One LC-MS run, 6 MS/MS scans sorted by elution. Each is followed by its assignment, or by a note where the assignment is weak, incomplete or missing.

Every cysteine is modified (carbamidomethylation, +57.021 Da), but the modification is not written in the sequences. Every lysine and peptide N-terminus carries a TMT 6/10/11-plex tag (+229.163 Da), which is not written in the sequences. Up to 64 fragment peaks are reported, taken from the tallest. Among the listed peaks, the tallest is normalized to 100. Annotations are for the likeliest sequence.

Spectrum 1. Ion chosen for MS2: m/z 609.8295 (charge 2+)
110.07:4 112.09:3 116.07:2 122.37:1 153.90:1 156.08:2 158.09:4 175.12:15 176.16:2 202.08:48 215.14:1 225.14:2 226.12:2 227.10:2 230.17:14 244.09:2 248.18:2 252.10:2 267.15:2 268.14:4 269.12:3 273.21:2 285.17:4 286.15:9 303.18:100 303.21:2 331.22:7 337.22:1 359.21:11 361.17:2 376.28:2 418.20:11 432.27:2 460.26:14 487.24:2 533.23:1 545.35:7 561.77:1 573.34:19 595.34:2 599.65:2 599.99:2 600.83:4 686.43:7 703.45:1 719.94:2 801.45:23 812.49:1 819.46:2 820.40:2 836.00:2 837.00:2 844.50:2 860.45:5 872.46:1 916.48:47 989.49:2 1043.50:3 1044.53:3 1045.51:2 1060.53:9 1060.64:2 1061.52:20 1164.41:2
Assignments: y1 +R (175.12) | y2 +Q (303.18) | y3 +D (418.20) | y4 +D (533.23) | y7 +TII (860.45) | b1 +E (359.21) | b2 +T (460.26) | b3 +I (573.34) | b4 +I (686.43) | b5 +D (801.45) | b6 +D (916.48) | y1-NH3 (158.09) | y2-H2O (285.17) | y2-NH3 (286.15) | a1 (331.22) | a2 (432.27) | a3 (545.35) | precursor-H2O²⁺ (600.83) | internal TI (215.14) | internal DQ (244.09) | imm. R-NH3 (112.09) | tag ion (230.17)
Candidate: ETIIDDQR (0.95)
Order not fixed by the main ion series: none

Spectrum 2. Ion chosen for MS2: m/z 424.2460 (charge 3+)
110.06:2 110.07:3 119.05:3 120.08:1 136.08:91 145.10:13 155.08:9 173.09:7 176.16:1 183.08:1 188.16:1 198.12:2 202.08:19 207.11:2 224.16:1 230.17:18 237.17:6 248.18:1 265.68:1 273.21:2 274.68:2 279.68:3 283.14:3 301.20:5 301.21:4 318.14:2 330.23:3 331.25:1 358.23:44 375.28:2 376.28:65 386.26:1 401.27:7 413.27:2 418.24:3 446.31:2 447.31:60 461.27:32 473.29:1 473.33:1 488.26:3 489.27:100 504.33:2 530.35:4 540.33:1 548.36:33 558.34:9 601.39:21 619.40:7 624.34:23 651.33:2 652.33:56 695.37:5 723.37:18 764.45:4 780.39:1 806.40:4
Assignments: y1 +K (376.28) | y2 +A (447.31) | y2²⁺ (224.16) | y3 +T (548.36) | y3²⁺ (274.68) | y4 +A (619.40) | b1 +A (301.21) | b2 +G (358.23) | b3 +M (489.27) | b4 +Y (652.33) | b5 +A (723.37) | y3-H2O (530.35) | y3-H2O²⁺ (265.68) | y4-H2O (601.39) | y4-H2O²⁺ (301.20) | y5-H2O (764.45) | b6-H2O (806.40) | a1 (273.21) | a2 (330.23) | a3 (461.27) | a4 (624.34) | a5 (695.37) | precursor-H2O³⁺ (418.24) | internal AT-CO (145.10) | internal AT-H2O (155.08) | internal AT (173.09) | imm. Y (136.08) | tag ion (230.17)
Candidate: AGMYATAK (0.95)
Order not fixed by the main ion series: none

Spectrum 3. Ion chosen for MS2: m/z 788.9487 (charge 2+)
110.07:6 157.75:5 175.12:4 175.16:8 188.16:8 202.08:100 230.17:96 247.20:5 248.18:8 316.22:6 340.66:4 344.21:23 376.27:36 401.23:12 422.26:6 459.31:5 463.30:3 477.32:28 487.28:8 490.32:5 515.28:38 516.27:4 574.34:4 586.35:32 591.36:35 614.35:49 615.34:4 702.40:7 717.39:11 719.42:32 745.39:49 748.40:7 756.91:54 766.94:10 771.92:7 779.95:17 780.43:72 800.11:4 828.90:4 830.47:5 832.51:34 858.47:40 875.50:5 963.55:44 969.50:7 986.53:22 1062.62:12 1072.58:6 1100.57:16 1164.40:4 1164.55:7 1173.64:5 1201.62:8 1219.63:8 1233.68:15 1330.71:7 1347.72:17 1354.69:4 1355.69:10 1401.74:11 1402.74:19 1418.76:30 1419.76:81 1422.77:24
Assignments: y1 +K (376.27) | y2 +T (477.32) | y3 +N (591.36) | y4 +Q (719.42) | y5 +L (832.51) | y6 +M (963.55) | y7 +V (1062.62) | y9 +GN (1233.68) | b1 +N (344.21) | b2 +G (401.23) | b3 +N (515.28) | b4 +V (614.35) | b5 +M (745.39) | b6 +L (858.47) | b7 +Q (986.53) | b8 +N (1100.57) | b9 +T (1201.62) | y2-H2O (459.31) | y3-NH3 (574.34) | y4-NH3 (702.40) | b7-NH3 (969.50) | a1 (316.22) | a3 (487.28) | a4 (586.35) | a5 (717.39) | a6 (830.47) | a8 (1072.58) | precursor-H2O²⁺ (779.95) | precursor-NH3²⁺ (780.43) | tag ion (230.17)
Candidate: NGNVMLQNTK (0.99)
Order not fixed by the main ion series: none

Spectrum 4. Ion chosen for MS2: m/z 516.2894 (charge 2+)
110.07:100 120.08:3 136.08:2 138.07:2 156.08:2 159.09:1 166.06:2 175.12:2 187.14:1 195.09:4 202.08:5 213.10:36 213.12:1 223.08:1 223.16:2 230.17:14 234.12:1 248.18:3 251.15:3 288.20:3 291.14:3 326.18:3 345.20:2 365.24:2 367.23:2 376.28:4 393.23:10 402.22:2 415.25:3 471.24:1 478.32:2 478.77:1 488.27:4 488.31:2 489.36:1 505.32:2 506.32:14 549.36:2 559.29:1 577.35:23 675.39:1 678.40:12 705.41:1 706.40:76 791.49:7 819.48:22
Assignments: y2 +HG (213.10) | y3 +L (326.18) | b1 +Y (393.23) | b2 +L (506.32) | b3 +A (577.35) | b4 +E (706.40) | b5 +L (819.48) | b6²⁺ +H (478.77) | y2-H2O (195.09) | b2-H2O (488.31) | a1 (365.24) | a2 (478.32) | a3 (549.36) | a4 (678.40) | a5 (791.49) | internal LH-CO (223.16) | internal LH (251.15) | imm. H (110.07) | imm. Y (136.08) | tag ion (230.17)
Candidate: YLAELHG (0.80)

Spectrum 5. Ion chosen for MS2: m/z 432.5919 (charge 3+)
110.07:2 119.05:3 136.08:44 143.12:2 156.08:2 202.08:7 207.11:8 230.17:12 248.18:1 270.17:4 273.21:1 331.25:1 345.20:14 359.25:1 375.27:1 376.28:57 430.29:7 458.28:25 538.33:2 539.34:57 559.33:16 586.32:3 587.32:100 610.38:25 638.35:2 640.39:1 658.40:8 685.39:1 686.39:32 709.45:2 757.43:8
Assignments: y1 +K (376.28) | y2 +Y (539.34) | y2²⁺ (270.17) | y3 +A (610.38) | y4 +V (709.45) | b1 +D (345.20) | b2 +L (458.28) | b3 +E (587.32) | b4 +V (686.39) | b5 +A (757.43) | y1-NH3 (359.25) | a2 (430.29) | a3 (559.33) | a4 (658.40) | imm. Y (136.08) | tag ion (230.17)
Candidate: DLEVAYK (0.90)
Order not fixed by the main ion series: none

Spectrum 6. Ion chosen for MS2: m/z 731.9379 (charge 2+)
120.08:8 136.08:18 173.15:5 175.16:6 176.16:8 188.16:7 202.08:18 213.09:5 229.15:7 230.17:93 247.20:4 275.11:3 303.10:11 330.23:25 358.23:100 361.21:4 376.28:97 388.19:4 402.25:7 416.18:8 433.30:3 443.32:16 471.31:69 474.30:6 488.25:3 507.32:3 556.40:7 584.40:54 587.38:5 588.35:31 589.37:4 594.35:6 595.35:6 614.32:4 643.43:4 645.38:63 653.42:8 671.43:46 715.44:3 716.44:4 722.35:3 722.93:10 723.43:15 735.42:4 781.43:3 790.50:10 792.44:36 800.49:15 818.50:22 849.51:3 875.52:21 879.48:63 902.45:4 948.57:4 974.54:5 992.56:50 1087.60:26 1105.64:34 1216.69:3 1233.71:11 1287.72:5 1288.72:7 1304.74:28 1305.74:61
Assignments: y1 +K (376.28) | y3 +PD (588.35) | y4 +G (645.38) | y5 +F (792.44) | y6 +S (879.48) | y7 +L (992.56) | y8 +I (1105.64) | b1 +Q (358.23) | b2 +I (471.31) | b3 +L (584.40) | b4 +S (671.43) | b5 +F (818.50) | b6 +G (875.52) | b8 +PD (1087.60) | y7-H2O (974.54) | b4-H2O (653.42) | b5-H2O (800.49) | a1 (330.23) | a2 (443.32) | a3 (556.40) | a4 (643.43) | a5 (790.50) | precursor-H2O²⁺ (722.93) | precursor-NH3²⁺ (723.43) | internal PD (213.09) | imm. F (120.08) | tag ion (230.17)
Candidate: QILSFGPDK (0.98)
Order not fixed by the main ion series: P7-D8

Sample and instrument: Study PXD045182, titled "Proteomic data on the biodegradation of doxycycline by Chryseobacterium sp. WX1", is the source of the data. Derived from Chryseobacterium sp. P567. Digestion enzyme: trypsin. Tandem mass spectra were obtained on Orbitrap Exploris 480 by means of HCD fragmentation.